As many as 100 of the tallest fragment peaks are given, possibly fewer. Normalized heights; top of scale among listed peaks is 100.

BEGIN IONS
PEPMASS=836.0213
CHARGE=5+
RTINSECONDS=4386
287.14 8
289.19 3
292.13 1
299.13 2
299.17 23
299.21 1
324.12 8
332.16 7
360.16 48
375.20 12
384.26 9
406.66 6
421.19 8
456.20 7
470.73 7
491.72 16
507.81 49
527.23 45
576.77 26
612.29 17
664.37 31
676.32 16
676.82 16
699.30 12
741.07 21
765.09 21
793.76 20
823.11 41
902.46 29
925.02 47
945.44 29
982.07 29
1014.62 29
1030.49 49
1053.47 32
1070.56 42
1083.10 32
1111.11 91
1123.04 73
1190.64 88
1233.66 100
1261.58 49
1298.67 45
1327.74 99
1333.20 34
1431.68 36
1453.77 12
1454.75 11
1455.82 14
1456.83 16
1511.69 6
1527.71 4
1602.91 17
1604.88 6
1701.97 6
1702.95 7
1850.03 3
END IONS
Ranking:
- VMEPDPYSDHVAAVAQSSAGSDLFVFKPSEPRPLYIQK (prob. 90%)
Mods: none | Formula: C189H287N47O58S | Intensity explained: 45% | Cleavages seen: 12 of 37 | Taxon: Mus musculus | Precursor neutral mass: 4175.070 Da | Stretches of unproven order: V1-E3, P4-V11, A12-V14, A15-Q16, S18-A19, G20-L23, P28-E30, P31-K38
Labelled peaks: 287.14 is AQS internal | 299.17 is VAQ internal | 332.16 is a3+ | 360.16 is b3+ | 507.81 is y8++ | 664.37 is y11++ | 741.07 is y19+++ | 793.76 is y21+++ | 925.02 is y15++ | 1014.62 is y8+ | 1111.11 is y19++ | 1233.66 is y22++ | 1327.74 is y11+ | 1333.20 is y24++ | 1453.77 is y27++ | 1455.82 is y12+ | 1456.83 is y12+ M+1 | 1511.69 is b14+ | 1602.91 is y13+ | 1701.97 is y14+

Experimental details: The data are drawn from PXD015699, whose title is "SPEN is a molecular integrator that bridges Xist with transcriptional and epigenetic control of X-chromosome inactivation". The sample was obtained from Mus musculus. Sample conditions: material: nuclear extract; extract: GFP-trap immunoprecipitate. Cleavage enzyme: trypsin. Instrument used: Q Exactive HF-X. Fragmentation used: HCD.